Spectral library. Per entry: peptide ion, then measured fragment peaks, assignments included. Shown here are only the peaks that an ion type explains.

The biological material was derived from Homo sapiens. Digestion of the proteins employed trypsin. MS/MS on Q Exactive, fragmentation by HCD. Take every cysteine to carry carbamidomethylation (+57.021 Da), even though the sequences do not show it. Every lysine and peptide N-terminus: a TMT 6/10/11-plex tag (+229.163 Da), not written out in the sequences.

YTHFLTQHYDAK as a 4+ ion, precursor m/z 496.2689
120.081	84	imm(F)
136.076	56	imm(Y)
230.170	73	intact tag
233.165	13	internal-FL-CO
251.102	4	internal-YD-CO
261.159	11	internal-FL
273.134	10	internal-HY-CO
279.097	4	internal-YD
285.133	3	internal-HF
301.129	8	internal-HY
316.173	65	b3 2+
349.162	3	internal-TQH-H2O
365.238	14	a1
367.172	4	internal-TQH
376.276	46	y1
389.708	43	b4 2+
393.233	44	b1
422.731	3	y5-H2O 2+
431.734	20	y5 2+
446.250	13	b5 2+
447.312	100	y2
466.286	10	a2
476.271	23	b2-H2O
487.768	54	b6-H2O 2+
494.281	74	b2
544.330	7	y3-H2O
560.802	8	b7 2+
562.340	97	y3
603.345	21	a3
613.329	8	b3-H2O
631.340	75	b3
707.385	3	y4-H2O
725.403	63	y4
750.415	3	a4
778.408	11	b4
862.462	8	y5
891.489	8	b5
1120.599	8	b7
Estimated probability: 0.99